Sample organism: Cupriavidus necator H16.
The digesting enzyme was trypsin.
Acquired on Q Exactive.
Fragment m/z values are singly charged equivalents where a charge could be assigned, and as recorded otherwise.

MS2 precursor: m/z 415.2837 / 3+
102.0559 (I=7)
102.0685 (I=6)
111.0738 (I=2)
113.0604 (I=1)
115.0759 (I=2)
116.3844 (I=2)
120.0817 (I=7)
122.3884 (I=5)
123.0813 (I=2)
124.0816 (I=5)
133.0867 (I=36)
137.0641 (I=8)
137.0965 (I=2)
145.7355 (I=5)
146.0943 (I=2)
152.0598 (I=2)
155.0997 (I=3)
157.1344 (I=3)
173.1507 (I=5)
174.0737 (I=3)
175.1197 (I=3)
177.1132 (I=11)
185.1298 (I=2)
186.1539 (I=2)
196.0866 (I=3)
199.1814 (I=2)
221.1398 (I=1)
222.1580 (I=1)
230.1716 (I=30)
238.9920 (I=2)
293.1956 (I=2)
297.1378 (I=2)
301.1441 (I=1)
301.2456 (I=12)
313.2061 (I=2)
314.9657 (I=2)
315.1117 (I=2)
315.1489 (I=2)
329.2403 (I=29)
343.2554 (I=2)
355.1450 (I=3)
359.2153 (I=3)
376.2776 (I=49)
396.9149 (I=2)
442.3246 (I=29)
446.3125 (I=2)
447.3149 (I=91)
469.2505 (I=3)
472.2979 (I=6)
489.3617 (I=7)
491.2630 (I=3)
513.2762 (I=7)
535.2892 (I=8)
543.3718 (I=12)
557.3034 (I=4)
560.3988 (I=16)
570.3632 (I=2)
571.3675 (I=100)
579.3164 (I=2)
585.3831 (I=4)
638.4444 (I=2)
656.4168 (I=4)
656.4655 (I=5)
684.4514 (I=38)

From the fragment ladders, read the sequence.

The precursor, m/z 415.2837 with charge state 3+, has neutral mass 1242.829 Da.

y ladder as read from the C-terminus, with water plus a proton (19.018) as the base:
y1 376.2776: +357.2598 = K(+229.16)
y2 447.3149: +71.0373 = A
y3 560.3988: +113.0839 = L/I
Subtract the last y ion from the whole peptide (MH+): 683.44 = a gap, left open

b ions: N-terminus first, starting mass one proton (1.007):
b1 329.2403: +328.2330 = V with the terminal +229.16
b2 442.3246: +113.0843 = L/I
b3 571.3675: +129.0429 = E
b4 684.4514: +113.0839 = L/I
Final b -> MH+ less water: 541.37 = a gap, left open

We match the spectrum to (tmt)-VIELLAK(tmt), calculated mass 1242.832 Da. The ladders do not distinguish L from I.

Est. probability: 98%
Ions assigned:
102.0559,imm. E
157.1344,internal LA-CO
185.1298,internal LA
230.1716,intact tag
301.2456,a(1)
329.2403,b(1)
376.2776,y(1)
442.3246,b(2)
447.3149,y(2)
543.3718,a(3)
560.3988,y(3)
571.3675,b(3)
684.4514,b(4)